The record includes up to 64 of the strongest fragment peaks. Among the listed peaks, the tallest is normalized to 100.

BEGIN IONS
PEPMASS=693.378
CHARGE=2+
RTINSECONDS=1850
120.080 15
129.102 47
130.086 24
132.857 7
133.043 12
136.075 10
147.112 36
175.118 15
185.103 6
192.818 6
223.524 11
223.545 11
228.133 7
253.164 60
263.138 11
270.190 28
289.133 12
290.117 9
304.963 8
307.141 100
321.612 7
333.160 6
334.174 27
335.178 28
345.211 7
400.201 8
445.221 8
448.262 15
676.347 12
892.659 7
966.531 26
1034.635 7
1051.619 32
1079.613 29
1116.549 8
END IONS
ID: IRPIAEQTGIC[Carbamidomethyl]K
Posterior probability: 0.90
Molecular formula: C59H104N18O18S | Calculated mass: 1384.7497 Da | Explained intensity: 63% | Cleavages seen: 4 of 11 | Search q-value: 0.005 | Protein's organism: Mus musculus | Measured neutral mass: 1384.741 Da
Peak annotations:
  147.11 y1
  307.14 y2
  270.19 b2
  966.53 b9
  1079.61 b10
  129.10 y1-H2O
  130.09 y1-NH3
  289.13 y2-H2O
  290.12 y2-NH3
  253.16 b2-NH3
  1051.62 a10
  133.04 immonium C(cam)

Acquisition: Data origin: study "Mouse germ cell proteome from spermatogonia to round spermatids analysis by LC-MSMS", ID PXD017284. Source species: Mus musculus. The sample: material: male germ cells; fraction: fraction 4. Digest: trypsin. Spectra from Q Exactive HF, fragmentation method HCD.